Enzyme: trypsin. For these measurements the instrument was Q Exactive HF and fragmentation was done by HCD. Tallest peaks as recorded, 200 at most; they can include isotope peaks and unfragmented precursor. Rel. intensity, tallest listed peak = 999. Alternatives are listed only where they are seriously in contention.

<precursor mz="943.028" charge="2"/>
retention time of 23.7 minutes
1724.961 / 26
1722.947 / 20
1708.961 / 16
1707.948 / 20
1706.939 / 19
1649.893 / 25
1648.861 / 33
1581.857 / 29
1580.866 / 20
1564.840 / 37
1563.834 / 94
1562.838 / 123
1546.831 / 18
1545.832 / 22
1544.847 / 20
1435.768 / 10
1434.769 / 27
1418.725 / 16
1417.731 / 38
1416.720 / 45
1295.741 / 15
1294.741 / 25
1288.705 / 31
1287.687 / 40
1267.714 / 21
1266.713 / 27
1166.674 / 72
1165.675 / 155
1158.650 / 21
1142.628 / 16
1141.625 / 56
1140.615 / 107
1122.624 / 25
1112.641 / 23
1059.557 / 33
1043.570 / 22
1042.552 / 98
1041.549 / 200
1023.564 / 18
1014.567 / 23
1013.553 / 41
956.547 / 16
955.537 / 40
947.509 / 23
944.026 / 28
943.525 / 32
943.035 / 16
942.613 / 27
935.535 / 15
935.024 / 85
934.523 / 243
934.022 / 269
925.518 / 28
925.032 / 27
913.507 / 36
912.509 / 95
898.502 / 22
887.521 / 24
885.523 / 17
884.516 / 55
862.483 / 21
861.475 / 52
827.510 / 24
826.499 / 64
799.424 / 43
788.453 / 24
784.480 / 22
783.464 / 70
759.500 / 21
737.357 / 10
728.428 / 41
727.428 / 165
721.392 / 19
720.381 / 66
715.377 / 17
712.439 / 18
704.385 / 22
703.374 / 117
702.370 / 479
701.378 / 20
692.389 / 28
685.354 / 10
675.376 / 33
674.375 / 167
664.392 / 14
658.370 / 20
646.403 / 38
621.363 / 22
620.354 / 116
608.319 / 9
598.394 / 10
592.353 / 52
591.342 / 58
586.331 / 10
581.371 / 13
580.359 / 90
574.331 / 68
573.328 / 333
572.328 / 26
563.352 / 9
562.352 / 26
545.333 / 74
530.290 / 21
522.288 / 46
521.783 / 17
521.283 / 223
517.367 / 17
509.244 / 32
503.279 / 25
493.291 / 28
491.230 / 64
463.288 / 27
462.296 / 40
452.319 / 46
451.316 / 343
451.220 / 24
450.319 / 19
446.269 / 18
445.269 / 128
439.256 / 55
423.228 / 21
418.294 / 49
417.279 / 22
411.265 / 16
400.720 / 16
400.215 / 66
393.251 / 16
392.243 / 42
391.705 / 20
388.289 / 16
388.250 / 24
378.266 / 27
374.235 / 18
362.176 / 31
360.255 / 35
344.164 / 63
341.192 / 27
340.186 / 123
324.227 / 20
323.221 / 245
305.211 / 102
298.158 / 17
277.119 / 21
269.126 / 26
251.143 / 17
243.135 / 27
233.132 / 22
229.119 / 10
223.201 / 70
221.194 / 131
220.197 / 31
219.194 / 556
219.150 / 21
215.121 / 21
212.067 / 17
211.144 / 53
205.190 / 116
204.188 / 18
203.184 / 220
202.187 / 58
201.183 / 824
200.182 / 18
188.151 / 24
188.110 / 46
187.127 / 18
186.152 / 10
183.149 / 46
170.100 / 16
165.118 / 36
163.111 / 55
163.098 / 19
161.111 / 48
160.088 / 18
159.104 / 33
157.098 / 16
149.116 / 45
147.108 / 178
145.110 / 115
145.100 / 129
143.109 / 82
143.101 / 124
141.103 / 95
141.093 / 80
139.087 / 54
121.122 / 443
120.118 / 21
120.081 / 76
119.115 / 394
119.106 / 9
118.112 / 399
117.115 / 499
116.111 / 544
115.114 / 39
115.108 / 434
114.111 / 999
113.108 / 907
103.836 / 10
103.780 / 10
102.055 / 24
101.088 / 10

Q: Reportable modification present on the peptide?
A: Yes; an iTRAQ 8-plex tag on the N-terminus and an iTRAQ 8-plex tag on K11.

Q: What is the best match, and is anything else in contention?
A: (itraq8)-TGQEPLEVFEK(itraq8) (very strong, 99%)

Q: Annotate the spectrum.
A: y1 451.316, y2 580.359, y3 727.428, y4 826.499, y5 955.537, y7 1165.675, y8 1294.741, b2 463.288, b3 591.342, b4 720.381, b7 1059.557, b8 1158.650, y2-18 562.352, b2-18 445.269, b3-18 573.328, b4-18 702.370, b5-18 799.424, b6-18 912.509, b7-18 1041.549, b8-18 1140.615, b9-18 1287.687, b10-18 1416.720, a1 378.266, a4 692.389, parent-18(2+) 934.022, parent(2+) 943.035, internal EPL 340.186, internal PLEV 439.256, imm E 102.055, tag ion 305.211, tag reporter 113.108, tag reporter 114.111, tag reporter 115.108, tag reporter 115.114, tag reporter 116.111, tag reporter 117.115, tag reporter 118.112, tag reporter 119.106, tag reporter 119.115, tag reporter 120.118, tag reporter 121.122, internal EPL iso1 341.192, b2-18 iso1 446.269, y1 iso1 452.319, y2-18 iso1 563.352, b3-18 iso1 574.331, b4-18 iso1 703.374, y3 iso1 728.428, y4 iso1 827.510, b6-18 iso1 913.507, parent-18(2+) iso1 934.523, parent-18(2+) iso2 935.024, y5 iso1 956.547, b7-18 iso1 1042.552, b8-18 iso1 1141.625, b8-18 iso2 1142.628, y7 iso1 1166.674, y8 iso1 1295.741, b10-18 iso1 1417.731, b10-18 iso2 1418.725

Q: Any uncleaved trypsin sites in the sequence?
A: Count: 0.

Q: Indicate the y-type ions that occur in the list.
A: y1, y2, y3, y4, y5, y7 and y8.

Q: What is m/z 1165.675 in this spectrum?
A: m/z 1165.675 represents y7, namely the last 7 residues (PLEVFEK), charge 1+.